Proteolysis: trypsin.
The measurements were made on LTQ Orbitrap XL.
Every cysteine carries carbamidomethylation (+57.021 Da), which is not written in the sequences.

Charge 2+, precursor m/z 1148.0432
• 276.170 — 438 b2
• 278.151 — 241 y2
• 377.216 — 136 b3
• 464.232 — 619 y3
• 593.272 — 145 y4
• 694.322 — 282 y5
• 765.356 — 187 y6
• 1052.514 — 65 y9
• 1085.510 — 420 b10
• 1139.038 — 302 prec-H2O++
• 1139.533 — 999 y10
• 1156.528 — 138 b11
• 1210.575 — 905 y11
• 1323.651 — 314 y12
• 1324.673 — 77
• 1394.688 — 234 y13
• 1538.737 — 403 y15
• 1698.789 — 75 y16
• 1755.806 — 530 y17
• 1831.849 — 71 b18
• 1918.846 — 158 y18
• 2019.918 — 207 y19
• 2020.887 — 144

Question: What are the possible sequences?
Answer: FKTYGCGSAIASSSLATEWMK (prob. 0.99)

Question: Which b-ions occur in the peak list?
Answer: b2, b3, b10, b11 and b18.

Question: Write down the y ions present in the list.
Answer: y2, y3, y4, y5, y6, y9, y10, y11, y12, y13, y15, y16, y17, y18 and y19.

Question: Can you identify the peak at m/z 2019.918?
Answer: It is y19 at m/z 2019.918: the last 19 residues (TYGCGSAIASSSLATEWMK), charge 1+.

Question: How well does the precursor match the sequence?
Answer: The m/z calculates to 1148.0428, so the error is +0.3 ppm.